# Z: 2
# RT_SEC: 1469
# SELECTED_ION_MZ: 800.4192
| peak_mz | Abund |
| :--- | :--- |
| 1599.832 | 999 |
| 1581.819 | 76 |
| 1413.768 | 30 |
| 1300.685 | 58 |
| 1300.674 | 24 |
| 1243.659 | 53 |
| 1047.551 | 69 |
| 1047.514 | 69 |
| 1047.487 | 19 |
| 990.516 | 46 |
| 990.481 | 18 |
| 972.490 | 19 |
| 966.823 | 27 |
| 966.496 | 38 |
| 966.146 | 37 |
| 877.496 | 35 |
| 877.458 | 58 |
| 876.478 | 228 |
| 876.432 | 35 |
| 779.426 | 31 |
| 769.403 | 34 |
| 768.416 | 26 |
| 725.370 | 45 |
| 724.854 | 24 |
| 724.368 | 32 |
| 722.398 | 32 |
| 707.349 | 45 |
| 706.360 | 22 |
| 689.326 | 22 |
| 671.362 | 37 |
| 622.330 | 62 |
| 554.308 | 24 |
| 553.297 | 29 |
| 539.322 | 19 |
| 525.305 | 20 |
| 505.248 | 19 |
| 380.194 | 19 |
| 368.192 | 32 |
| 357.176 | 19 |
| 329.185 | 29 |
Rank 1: GELGPVGNPGPAGPAGPR
Assignment confidence: near certain, 99%
Mods: none; Elemental formula: C69H110N22O22; Theoretical neutral mass: 1598.8165 Da; Mass error: +4.6 ppm; Cleavages seen: 9 of 17; From protein: Collagen alpha-2(I) chain (Col1a2, Q01149); Location: 271-288
Fragment ions: 554.31 = y6, 722.40 = y8 +PA, 779.43 = y9 +G, 876.48 = y10 +P, 990.52 = y11 +N, 1047.55 = y12 +G, 1243.66 = y14 +PV, 622.33 = y14^2+, 1300.67 = y15 +G, 1413.77 = y16 +L, 357.18 = b4, 553.30 = b6 +PV, 724.37 = b8 +GN, 706.36 = b8-H2O, 707.35 = b8-NH3, 329.19 = a4, 525.31 = a6, 1599.83 = precursor, 368.19 = PVGN internal, 380.19 = PGPAG internal

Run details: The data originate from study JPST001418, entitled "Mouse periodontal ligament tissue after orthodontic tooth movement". organism=Mus musculus. The study profiles the extracellular matrix proteome of mouse molar periodontal ligament and how it changes under mechanical loading. Orthodontic tooth movement was induced with a coil spring for 14 days, the contralateral molar served as control, and the mesial (compression) and distal (tension) sides of the ligament were laser-microdissected and analysed separately. Experimental condition: strain: C57BL/6J; material: periodontal ligament, mesial side (compression); treatment: none (contralateral control molar); time: 14 days. The digest was prepared with trypsin. Acquisition was done on TripleTOF 5600.